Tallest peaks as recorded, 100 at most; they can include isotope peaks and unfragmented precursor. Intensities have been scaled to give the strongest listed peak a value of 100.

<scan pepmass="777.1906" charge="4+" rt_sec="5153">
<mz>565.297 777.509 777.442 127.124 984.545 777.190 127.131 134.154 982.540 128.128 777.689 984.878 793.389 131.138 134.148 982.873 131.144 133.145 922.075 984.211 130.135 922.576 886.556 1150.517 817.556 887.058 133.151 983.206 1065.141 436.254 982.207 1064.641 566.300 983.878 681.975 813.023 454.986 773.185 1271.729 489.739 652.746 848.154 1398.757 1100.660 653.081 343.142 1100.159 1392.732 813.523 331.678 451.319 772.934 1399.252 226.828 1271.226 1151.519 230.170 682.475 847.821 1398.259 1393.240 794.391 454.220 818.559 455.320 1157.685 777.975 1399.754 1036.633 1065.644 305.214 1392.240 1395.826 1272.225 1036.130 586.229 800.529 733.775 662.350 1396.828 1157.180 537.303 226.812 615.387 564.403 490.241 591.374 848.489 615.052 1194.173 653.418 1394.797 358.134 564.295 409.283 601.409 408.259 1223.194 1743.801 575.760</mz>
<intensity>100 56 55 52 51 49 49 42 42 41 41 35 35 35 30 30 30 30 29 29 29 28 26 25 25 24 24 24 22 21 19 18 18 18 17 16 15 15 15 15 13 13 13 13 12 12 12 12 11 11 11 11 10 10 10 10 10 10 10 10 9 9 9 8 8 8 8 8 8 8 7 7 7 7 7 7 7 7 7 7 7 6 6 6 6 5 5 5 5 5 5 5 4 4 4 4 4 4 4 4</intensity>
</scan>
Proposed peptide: [TMTpro]-MEPMNAGDLAFFDK[TMTpro]IPLK[TMTpro]R
Posterior probability: 0.65
Next best: [TMTpro]-MEPMNAGDIAFFDK[TMTpro]IPLK[TMTpro]R - 0.35
Leucine and isoleucine cannot be told apart here.
Peak annotations, assuming the first:
- reporter, 127.124
- reporter, 127.131
- reporter, 128.128
- reporter, 130.135
- reporter, 131.138
- reporter, 131.144
- reporter, 133.145
- reporter, 133.151
- reporter, 134.148
- reporter, 134.154
- whole tag, 305.214
- PMN internal, 343.142
- NAGD internal, 358.134
- a1, 408.259
- y4²⁺, 409.283
- b1, 436.254
- y6³⁺, 454.986
- y6³⁺ M+1, 455.320
- a2, 537.303
- b2, 565.297
- b2 M+1, 566.300
- PMNAGD internal, 586.229
- y9³⁺, 591.374
- y10³⁺, 615.052
- y10³⁺ M+1, 615.387
- y11³⁺, 652.746
- y11³⁺ M+1, 653.081
- y11³⁺ M+2, 653.418
- b3, 662.350
- y6²⁺, 681.975
- y6²⁺ M+1, 682.475
- y14³⁺, 733.775
- parent-NH3⁴⁺, 772.934
- parent-NH3⁴⁺ M+1, 773.185
- parent⁴⁺, 777.190
- parent⁴⁺ M+1, 777.442
- parent⁴⁺ M+2, 777.689
- b4, 793.389
- b4 M+1, 794.391
- y4-NH3, 800.529
- y8²⁺, 813.023
- y8²⁺ M+1, 813.523
- y4, 817.556
- y4 M+1, 818.559
- y17³⁺, 847.821
- y17³⁺ M+1, 848.154
- y17³⁺ M+2, 848.489
- y9²⁺, 886.556
- y9²⁺ M+1, 887.058
- y10²⁺, 922.075
- y10²⁺ M+1, 922.576
- y12²⁺, 1036.130
- y12²⁺ M+1, 1036.633
- y13²⁺, 1064.641
- y13²⁺ M+1, 1065.141
- y13²⁺ M+2, 1065.644
- y14²⁺, 1100.159
- y14²⁺ M+1, 1100.660
- b8, 1150.517
- b8 M+1, 1151.519
- y15²⁺, 1157.180
- y15²⁺ M+1, 1157.685
- y17²⁺, 1271.226
- y17²⁺ M+1, 1271.729
- y17²⁺ M+2, 1272.225
- b13, 1743.801

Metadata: Taxonomy: Bdellovibrio bacteriovorus HD100. Protease for the digest: trypsin. Analysis was carried out on Orbitrap Fusion Lumos.